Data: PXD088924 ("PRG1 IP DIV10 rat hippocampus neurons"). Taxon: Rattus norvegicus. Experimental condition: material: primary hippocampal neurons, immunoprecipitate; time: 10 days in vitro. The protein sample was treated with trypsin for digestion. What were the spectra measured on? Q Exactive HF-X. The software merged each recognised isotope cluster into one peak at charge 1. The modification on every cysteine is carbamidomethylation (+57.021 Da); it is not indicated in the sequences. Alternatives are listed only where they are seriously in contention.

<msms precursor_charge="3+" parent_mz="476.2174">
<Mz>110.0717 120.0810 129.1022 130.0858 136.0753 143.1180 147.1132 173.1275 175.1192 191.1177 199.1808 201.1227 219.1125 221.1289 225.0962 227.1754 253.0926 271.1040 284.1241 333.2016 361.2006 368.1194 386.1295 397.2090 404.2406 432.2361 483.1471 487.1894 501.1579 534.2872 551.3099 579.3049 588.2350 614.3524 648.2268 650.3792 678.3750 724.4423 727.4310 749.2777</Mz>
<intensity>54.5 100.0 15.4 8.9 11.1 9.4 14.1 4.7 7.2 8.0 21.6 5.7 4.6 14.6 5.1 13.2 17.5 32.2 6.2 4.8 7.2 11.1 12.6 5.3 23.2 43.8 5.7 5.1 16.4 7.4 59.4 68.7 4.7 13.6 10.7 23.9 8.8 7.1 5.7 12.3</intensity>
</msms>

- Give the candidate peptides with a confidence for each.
  - RGFAFVTFDDHD | 99%

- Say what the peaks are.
  Imm-H: 110.0717
Imm-F: 120.0810
int(VT-CO): 173.1275
int(FA-CO): 191.1177
int(VT): 201.1227
int(FA): 219.1125
y2-H2O: 253.0926
y2: 271.1040
a3: 333.2016
b3: 361.2006
y3-H2O: 368.1194
y3: 386.1295
a4: 404.2406
b4: 432.2361
y4-H2O: 483.1471
y4: 501.1579
a5: 551.3099
b5: 579.3049
y5: 648.2268
a6: 650.3792
b6: 678.3750
y6: 749.2777